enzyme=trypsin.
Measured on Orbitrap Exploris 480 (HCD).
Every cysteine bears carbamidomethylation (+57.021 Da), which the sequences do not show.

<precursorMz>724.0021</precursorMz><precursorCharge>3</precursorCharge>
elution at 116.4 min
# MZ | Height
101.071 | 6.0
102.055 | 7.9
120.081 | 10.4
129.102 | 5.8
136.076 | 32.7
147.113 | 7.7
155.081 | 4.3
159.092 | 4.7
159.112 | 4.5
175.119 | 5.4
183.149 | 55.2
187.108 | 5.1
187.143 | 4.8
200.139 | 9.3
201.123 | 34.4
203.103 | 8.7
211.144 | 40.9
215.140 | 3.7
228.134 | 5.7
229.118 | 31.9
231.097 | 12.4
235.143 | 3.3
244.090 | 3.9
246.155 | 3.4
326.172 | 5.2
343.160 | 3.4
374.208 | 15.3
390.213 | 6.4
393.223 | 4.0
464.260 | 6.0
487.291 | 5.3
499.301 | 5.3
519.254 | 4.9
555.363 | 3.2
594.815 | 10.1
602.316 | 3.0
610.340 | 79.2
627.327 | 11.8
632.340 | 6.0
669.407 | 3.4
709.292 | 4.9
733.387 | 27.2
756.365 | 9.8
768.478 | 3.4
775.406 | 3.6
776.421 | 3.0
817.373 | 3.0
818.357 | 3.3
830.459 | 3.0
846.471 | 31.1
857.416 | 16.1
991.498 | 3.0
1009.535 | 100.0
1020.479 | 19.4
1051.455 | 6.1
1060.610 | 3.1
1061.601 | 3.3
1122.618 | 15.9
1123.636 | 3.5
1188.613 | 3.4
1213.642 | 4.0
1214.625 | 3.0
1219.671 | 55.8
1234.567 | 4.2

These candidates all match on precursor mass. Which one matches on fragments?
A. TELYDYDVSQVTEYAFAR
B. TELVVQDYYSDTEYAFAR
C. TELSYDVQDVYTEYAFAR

Final answer: C, TELSYDVQDVYTEYAFAR.

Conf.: high, 99%
Annotation: 175.119: y1, 246.155: y2, 393.223: y3, 464.260: y4, 627.327: y5, 756.365: y6, 857.416: y7, 1020.479: y8, 1234.567: y10, 231.097: b2, 709.292: b6, 1051.455: b9, 326.172: b3-H2O, 203.103: a2, 101.071: Imm-Q, 102.055: Imm-E, 120.081: Imm-F, 136.076: Imm-Y
Probably mixed in: VEPIYITLEGWK/2 at m/z 724.40, with 147.113: y1, 229.118: b2, 390.213: y3, 519.254: y4, 602.316: b5, 632.340: y5, 733.387: y6, 846.471: y7, 1009.535: y8, 1122.618: y9, 1219.671: y10